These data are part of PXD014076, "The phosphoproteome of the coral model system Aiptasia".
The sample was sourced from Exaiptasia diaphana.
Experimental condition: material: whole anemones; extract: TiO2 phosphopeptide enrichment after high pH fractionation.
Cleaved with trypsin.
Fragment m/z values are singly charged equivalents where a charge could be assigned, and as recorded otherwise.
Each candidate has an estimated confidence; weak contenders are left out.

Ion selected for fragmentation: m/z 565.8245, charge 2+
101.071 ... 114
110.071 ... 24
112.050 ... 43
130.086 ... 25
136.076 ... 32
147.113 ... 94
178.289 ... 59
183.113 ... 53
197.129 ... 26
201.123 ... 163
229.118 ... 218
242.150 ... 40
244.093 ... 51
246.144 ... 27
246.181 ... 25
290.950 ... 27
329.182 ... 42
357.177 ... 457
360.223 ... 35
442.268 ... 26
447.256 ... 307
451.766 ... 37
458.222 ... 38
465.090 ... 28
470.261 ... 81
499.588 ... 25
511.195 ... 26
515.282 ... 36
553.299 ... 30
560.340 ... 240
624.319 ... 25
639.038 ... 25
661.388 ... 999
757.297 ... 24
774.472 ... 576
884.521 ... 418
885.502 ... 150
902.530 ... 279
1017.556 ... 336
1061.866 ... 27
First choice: LDQLTLSNVK
Reliability: confident, 99%
Runners-up: none in contention
PTMs: none | Molecular formula: C49H87N13O17 | Theoretical neutral mass: 1129.6343 Da | Precursor error: +0.1 ppm | Share of listed intensity explained: 90% | Cleavages seen: 9 of 9 | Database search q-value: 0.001 | Protein: CSC1-like protein ERD4 (A0A913XBP6) | Protein positions: 143-152 | Species: Exaiptasia diaphana | Order not shown by the fragments: none
Interpreted peaks:
- 147.113: y1
- 246.181: y2
- 360.223: y3
- 447.256: y4
- 560.340: y5
- 661.388: y6
- 774.472: y7
- 902.530: y8
- 451.766: y8 2+
- 1017.556: y9
- 229.118: b2
- 357.177: b3
- 470.261: b4
- 130.086: y1-NH3
- 884.521: y8-H2O
- 885.502: y8-NH3
- 553.299: b5-H2O
- 201.123: a2
- 329.182: a3
- 442.268: a4
- 242.150: internal QL
- 244.093: internal DQ
- 458.222: internal DQLT
- 101.071: imm(Q)